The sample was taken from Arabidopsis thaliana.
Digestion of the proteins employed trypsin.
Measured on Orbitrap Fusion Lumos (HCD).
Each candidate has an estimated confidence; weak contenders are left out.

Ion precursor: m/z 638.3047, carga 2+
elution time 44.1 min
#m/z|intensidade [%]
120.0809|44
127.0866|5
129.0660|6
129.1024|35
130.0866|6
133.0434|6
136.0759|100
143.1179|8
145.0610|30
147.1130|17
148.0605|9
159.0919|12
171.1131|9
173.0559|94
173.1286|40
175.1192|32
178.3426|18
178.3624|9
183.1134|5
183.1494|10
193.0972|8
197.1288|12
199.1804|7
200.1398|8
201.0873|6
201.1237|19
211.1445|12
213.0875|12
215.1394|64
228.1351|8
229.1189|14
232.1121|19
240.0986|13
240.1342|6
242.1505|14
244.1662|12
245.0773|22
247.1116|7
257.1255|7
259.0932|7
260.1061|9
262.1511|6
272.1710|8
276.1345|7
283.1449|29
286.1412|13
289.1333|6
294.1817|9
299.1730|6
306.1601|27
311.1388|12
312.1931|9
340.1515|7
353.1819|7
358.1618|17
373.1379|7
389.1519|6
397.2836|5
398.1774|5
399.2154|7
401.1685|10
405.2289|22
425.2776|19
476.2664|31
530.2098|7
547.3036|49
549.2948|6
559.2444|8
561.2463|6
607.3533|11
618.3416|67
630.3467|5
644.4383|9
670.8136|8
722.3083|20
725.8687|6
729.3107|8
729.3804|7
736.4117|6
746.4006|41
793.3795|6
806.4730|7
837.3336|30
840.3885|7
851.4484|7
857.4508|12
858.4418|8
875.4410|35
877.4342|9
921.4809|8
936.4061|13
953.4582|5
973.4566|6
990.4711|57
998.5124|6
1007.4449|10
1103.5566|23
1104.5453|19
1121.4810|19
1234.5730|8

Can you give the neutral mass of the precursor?
1274.595 Da, obtained as 2 × (m/z − 1.00728).

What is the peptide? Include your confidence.
(+43.01)-ELDEQAAAVMR
Confidence: fairly confident

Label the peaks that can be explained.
{"175.1192": "y1", "306.1601": "y2", "405.2289": "y3", "476.2664": "y4", "547.3036": "y5", "618.3416": "y6", "746.4006": "y7", "875.4410": "y8", "990.4711": "y9", "1103.5566": "y10", "173.0559": "b1", "286.1412": "b2", "401.1685": "b3", "530.2098": "b4", "729.3107": "b6", "289.1333": "y2-NH3", "729.3804": "y7-NH3", "145.0610": "a1", "242.1505": "internal AAV", "340.1515": "internal LDE-H2O", "358.1618": "internal LDE", "373.1379": "internal DEQ"}

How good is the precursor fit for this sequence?
Referenced to the computed m/z of 638.3035, the error is +1.8 ppm.